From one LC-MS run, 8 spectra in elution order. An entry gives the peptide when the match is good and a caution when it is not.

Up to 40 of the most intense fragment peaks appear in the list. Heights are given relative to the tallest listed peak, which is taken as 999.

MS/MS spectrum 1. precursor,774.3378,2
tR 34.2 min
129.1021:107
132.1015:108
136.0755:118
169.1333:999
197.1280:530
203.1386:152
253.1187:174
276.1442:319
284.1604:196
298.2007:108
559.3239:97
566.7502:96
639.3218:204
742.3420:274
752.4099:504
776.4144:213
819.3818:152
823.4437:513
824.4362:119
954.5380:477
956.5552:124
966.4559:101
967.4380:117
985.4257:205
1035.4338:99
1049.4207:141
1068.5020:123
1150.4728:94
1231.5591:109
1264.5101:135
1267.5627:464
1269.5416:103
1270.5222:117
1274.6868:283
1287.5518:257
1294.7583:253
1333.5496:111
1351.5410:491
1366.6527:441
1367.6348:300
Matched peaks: a2 169.1333 | b2 197.1280 | y11 1351.5410 | b7 742.3420 | y11-CH4SO 1287.5518 | y8-CH4SO 985.4257 | b3 284.1604 | y2 253.1187 | y8 1049.4207 | y10 1264.5101 | b10-CH4SO 1068.5020 | imm. Y 136.0755 | b9-H2O 967.4380 | y11-H2O 1333.5496 | b11-CH4SO 1231.5591 | b10²⁺ 566.7502 | y9 1150.4728
Best candidate: PVSNTNEKDM(+15.99)YSF - 99%
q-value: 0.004; Precursor neutral mass: 1546.661 Da; Order not shown by the fragments: P1-V2, N6-E7, K8-M10, S12-F13

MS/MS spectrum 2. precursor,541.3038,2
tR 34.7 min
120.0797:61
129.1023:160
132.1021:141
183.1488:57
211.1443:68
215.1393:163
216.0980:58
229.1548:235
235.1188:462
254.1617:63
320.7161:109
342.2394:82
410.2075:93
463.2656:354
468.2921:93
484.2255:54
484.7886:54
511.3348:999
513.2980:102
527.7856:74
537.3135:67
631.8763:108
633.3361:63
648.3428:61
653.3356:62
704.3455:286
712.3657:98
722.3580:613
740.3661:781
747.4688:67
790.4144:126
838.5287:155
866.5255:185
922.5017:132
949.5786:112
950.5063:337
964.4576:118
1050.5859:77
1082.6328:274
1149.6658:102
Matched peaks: b7 740.3661 | b7-H2O 722.3580 | b9 950.5063 | y1 132.1021 | b8-H2O²⁺ 410.2075 | y3 342.2394 | b2 254.1617 | b6 653.3356
Best candidate: RPNPTSSPLL - 75% / SPQRSPSPLL - 5%
Precursor neutral mass: 1080.593 Da

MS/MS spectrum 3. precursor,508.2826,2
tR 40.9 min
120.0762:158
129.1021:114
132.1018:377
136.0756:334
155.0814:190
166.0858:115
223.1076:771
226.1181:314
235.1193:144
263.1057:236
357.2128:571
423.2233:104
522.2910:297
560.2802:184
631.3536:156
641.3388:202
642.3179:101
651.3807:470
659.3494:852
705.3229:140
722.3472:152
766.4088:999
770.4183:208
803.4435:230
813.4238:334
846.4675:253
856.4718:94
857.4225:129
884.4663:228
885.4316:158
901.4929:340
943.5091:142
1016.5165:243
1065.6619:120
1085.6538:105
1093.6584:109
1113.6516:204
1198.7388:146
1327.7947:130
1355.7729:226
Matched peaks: b6 659.3494 | y4 357.2128 | y1 132.1018 | b8 813.4238 | int(PGA) 226.1181 | int(PPEVV) 522.2910 | b9 884.4663 | b6-H2O 641.3388 | b5 560.2802 | a6 631.3536 | b2 235.1193 | int(PPEV) 423.2233 | a9 856.4718
Best candidate: HPPEVVPGAL - 90%
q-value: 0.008; Precursor neutral mass: 1014.551 Da; Order not shown by the fragments: H1-P2, P3-V5, P7-G8

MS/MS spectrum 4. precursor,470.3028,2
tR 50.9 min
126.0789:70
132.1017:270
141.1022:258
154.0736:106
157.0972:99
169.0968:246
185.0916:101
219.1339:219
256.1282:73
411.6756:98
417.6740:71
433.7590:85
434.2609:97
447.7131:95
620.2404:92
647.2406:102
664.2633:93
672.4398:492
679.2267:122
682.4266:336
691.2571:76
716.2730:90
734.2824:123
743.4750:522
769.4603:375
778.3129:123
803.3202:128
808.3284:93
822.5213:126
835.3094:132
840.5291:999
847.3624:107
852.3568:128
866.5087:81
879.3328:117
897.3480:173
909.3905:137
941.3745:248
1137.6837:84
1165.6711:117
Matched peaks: y8 840.5291 | y7 743.4750 | y6 672.4398 | y1 132.1017 | y8-H2O 822.5213 | int(PAS) 256.1282
Best candidate: VPASIRAIL - 80% / VPASLLRLA - 10%
Precursor neutral mass: 938.591 Da

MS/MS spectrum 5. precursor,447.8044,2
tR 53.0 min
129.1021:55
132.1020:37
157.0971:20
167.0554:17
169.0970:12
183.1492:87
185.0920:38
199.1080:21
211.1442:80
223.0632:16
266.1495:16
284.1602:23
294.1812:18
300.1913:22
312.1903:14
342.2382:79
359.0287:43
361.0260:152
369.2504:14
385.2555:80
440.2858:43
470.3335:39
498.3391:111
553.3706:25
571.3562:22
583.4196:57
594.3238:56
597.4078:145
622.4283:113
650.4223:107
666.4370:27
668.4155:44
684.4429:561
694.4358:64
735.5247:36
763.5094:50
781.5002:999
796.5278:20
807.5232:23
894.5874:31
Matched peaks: a6 622.4283 | b6 650.4223 | a2 183.1492 | b2 211.1442 | y3 342.2382 | y5 583.4196 | b7 763.5094 | y4 470.3335 | y1 132.1020 | b5 553.3706 | b3-H2O 294.1812 | b3 312.1903
Best candidate: LPTLKPIL - 95%
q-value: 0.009; Precursor neutral mass: 893.594 Da; Order not shown by the fragments: L1-P2

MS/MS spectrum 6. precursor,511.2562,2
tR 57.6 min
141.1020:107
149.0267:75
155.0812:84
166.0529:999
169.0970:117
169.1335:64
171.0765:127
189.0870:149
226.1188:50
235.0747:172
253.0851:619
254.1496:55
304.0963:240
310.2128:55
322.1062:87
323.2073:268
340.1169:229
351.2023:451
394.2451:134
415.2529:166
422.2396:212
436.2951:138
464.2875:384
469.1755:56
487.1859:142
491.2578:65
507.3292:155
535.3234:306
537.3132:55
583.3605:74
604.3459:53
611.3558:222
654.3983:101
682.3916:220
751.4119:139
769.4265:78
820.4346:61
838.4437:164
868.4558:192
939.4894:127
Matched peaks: -
Best candidate: unknown
Precursor neutral mass: 1020.498 Da

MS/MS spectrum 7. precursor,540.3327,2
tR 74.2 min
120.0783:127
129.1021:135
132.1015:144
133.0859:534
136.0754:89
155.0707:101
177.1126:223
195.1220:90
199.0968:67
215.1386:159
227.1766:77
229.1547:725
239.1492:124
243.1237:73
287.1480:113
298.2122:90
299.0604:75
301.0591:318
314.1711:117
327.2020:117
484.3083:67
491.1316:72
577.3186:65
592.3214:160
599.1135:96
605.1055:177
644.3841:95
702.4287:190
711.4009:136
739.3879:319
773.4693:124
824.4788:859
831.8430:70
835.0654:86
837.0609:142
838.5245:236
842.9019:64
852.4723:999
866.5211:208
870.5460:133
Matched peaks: -
Best candidate: no reliable match
Precursor neutral mass: 1078.651 Da

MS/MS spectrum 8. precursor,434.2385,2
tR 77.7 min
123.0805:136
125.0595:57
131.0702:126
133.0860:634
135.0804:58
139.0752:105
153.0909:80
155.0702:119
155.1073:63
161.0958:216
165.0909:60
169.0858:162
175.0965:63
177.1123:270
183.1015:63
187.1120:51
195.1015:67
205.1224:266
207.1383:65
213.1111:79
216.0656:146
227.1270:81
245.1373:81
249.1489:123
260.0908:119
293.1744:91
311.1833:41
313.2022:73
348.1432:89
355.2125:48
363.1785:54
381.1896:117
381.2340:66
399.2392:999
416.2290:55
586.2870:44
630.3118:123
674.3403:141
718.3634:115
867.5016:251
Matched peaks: -
Best candidate: no peptide assigned
Precursor neutral mass: 866.462 Da

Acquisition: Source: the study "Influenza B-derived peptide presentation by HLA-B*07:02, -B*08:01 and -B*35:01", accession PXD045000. The sample material stems from Homo sapiens. The sample: strain: C1R.B*07:02; material: B-lymphoblastoid cells; genotype: transfected with HLA-B*07:02; treatment: uninfected; extract: HLA class I peptides immunopurified with W6/32 antibody; fraction: pool 6. Proteolytic digestion was not part of the sample preparation. The peptides were measured on Q Exactive.